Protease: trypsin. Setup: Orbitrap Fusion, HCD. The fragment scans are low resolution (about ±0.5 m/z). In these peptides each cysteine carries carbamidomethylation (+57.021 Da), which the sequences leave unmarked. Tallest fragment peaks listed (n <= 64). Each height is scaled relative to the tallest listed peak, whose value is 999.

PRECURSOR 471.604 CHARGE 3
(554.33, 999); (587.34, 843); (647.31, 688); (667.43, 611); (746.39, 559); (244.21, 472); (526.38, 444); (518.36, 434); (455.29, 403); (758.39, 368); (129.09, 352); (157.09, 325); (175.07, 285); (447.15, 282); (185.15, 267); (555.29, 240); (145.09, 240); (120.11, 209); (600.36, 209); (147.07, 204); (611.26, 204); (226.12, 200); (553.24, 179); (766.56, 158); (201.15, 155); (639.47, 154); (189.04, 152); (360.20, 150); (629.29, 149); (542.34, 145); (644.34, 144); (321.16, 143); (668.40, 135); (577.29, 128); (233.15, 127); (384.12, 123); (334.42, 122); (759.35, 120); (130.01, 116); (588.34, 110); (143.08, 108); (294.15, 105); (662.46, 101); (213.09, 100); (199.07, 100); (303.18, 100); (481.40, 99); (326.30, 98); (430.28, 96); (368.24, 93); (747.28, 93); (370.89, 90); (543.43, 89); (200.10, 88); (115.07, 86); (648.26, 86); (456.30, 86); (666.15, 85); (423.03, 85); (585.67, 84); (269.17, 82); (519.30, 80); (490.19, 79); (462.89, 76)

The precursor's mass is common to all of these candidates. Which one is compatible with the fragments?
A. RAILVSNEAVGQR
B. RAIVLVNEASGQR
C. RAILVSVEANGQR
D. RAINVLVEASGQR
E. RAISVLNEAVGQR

D fits best.

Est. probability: 99%
Fragment assignments:
175.07  y1
303.18  y2
360.20  y3
447.15  y4
518.36  y5
647.31  y6
746.39  y7
455.29  b4
554.33  b5
667.43  b6
334.42  b6²⁺
766.56  b7
157.09  y1-H2O
129.09  a1
526.38  a5
456.30  b4 iso1
519.30  y5 iso1
555.29  b5 iso1
648.26  y6 iso1
668.40  b6 iso1
747.28  y7 iso1